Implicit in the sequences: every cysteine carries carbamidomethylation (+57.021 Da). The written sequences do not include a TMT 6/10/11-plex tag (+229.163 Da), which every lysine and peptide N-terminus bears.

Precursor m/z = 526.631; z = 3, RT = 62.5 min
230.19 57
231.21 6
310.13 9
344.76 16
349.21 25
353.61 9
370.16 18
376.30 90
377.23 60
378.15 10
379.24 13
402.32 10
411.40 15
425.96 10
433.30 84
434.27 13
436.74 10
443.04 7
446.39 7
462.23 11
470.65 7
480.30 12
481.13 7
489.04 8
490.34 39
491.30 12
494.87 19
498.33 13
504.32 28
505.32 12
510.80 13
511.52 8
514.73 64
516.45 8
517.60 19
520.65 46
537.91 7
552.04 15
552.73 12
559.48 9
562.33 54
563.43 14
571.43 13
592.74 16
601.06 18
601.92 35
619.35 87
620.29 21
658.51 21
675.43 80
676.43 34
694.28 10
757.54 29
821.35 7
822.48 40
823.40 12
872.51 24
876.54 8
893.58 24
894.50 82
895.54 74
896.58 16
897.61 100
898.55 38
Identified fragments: 376.30: y(1), 619.35: y(3), 520.65: p-H2O+++, 601.92: b(9)++, 757.54: b(5), 504.32: y(2), 872.51: b(6), 658.51: b(4), 620.29: y(3) 13C, 411.40: y(5)++, 379.24: b(5)++, 571.43: b(3), 505.32: y(2) 13C, 480.30: b(7)++, 436.74: b(6)++, 821.35: y(5), 537.91: b(8)++
Possible identities:
#1 LEVSVDSDQK, 99%
Modifications: only the fixed ones | Cleavages seen: 7 of 9 | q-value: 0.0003 | Source protein: Integrin alpha-V (ITGAV, P06756) | Taxon: Homo sapiens | Measured neutral mass: 1576.871 Da | Residues whose order the peaks leave open: L1-V3

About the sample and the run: The sample was taken from Homo sapiens. The sample: fraction: 17. Proteolytic enzyme: trypsin. Mass spectrometer: Orbitrap Fusion Lumos. Fragmentation method: CID. Fragments were measured at unit resolution, so match them within 0.5 m/z.